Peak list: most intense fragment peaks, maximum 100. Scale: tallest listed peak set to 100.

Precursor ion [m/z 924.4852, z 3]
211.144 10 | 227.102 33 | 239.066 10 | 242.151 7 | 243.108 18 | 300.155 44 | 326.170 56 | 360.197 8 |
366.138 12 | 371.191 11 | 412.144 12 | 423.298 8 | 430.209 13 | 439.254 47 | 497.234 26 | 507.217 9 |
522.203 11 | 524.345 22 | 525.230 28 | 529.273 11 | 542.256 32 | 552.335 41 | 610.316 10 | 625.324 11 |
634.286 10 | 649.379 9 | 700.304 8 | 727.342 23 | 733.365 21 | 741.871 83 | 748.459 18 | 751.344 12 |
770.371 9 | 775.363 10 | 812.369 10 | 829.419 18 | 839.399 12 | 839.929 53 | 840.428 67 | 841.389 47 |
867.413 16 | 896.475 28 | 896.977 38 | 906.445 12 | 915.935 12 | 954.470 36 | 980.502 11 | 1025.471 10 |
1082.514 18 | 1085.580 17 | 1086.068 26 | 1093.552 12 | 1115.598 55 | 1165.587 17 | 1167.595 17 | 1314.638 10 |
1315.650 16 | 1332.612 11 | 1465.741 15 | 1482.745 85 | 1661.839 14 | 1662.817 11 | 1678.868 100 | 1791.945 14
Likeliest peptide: ADLAGNPEVILPVPAFNVINGGSHAGNK - 90%
Formula: C123H195N35O38
Theoretical neutral mass: 2770.4402 Da
Precursor mass error: -2.3 ppm
Explained intensity: 72%
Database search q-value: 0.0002
Measured neutral mass: 2770.434 Da
Termini: one end was not made by the enzyme
Order not shown by the fragments: A1-L3, G5-N6, P7-V9, P12-V13, P14-A15, N17-V18, G21-K28
Explained peaks:
211.144	int(LP)
227.102	int(PE)
242.151	int(LAG)
243.108	int(AGN)
300.155	b3
326.170	int(PEV)
371.191	b4
423.298	int(VILP)
430.209	int(PAFN)
439.254	int(PEVI)
525.230	b6-NH3
529.273	int(PAFNV)
542.256	b6
552.335	int(PEVIL)
727.342	y8
733.365	y15-NH3++
741.871	y15++
839.929	y17++
840.428	y17++ isotope
841.389	y9
867.413	b9
896.475	y18++
896.977	y18++ isotope
954.470	y10
980.502	b10
1115.598	y22++
1167.595	y12
1314.638	y13
1482.745	y15
1661.839	y17-NH3
1678.868	y17
1791.945	y18

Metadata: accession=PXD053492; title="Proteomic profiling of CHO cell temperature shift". organism=Cricetulus griseus. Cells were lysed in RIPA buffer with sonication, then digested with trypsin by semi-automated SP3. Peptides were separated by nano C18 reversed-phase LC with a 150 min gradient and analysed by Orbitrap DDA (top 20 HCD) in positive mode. Enzyme used for proteolysis: trypsin. Recorded with HCD fragmentation (instrument: Orbitrap Eclipse).